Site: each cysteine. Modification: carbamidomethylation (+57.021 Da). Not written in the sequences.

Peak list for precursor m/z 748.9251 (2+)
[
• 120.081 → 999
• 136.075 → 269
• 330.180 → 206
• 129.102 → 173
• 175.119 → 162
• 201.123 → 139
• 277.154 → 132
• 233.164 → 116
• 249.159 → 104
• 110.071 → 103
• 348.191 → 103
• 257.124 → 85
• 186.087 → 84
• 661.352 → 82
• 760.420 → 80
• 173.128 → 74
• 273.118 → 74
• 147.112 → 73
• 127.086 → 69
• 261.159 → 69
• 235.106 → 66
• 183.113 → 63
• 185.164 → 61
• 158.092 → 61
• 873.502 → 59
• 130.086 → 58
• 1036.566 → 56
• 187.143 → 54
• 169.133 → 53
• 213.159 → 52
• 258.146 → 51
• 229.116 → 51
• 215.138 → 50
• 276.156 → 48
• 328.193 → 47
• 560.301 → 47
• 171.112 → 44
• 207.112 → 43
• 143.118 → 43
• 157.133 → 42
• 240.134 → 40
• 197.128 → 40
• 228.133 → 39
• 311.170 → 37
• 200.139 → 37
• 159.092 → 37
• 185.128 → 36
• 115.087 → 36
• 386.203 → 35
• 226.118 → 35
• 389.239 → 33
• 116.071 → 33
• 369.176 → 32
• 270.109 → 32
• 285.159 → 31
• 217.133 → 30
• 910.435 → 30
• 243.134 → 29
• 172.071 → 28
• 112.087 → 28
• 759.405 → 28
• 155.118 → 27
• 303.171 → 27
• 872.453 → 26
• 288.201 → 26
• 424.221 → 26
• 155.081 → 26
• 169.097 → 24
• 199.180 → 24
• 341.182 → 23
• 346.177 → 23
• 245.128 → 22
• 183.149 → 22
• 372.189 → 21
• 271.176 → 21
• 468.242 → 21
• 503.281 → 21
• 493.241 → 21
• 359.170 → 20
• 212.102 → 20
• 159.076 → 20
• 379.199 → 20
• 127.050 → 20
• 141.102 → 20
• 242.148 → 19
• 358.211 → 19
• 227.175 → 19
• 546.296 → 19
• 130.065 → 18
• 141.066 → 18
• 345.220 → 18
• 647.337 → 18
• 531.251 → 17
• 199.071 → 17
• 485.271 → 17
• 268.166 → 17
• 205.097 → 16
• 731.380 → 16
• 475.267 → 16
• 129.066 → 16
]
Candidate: LSFLYLVTGNLEK, confident, 99%
PTMs: none
Formula: C71H113N15O20
Monoisotopic mass: 1495.8286 Da
Error: +4.7 ppm
Explained intensity: 64%
Cleavages seen: 11 of 12
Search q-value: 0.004
Measured neutral mass: 1495.836 Da
Annotated peaks: 147.112 y1 +K, 276.156 y2 +E, 389.239 y3 +L, 503.281 y4 +N, 560.301 y5 +G, 661.352 y6 +T, 760.420 y7 +V, 873.502 y8 +L, 1036.566 y9 +Y, 201.123 b2 +LS, 348.191 b3 +F, 129.102 y1-H2O, 130.086 y1-NH3, 258.146 y2-H2O, 485.271 y4-H2O, 183.113 b2-H2O, 330.180 b3-H2O, 173.128 a2, 141.066 int TG-H2O, 159.076 int TG, 172.071 int GN, 185.164 int LV-CO, 200.139 int NL-CO, 207.112 int SF-CO, 213.159 int LV, 215.138 int LE-CO, 228.133 int NL, 233.164 int FL-CO, 235.106 int SF, 243.134 int LE, 249.159 int LY-CO, 261.159 int FL, 273.118 int TGN, 277.154 int LY, 372.189 int VTGN, 386.203 int TGNL, 424.221 int FLY, 120.081 immonium F, 136.075 immonium Y

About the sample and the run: Peptides were generated by digestion with trypsin. Fragmentation = HCD.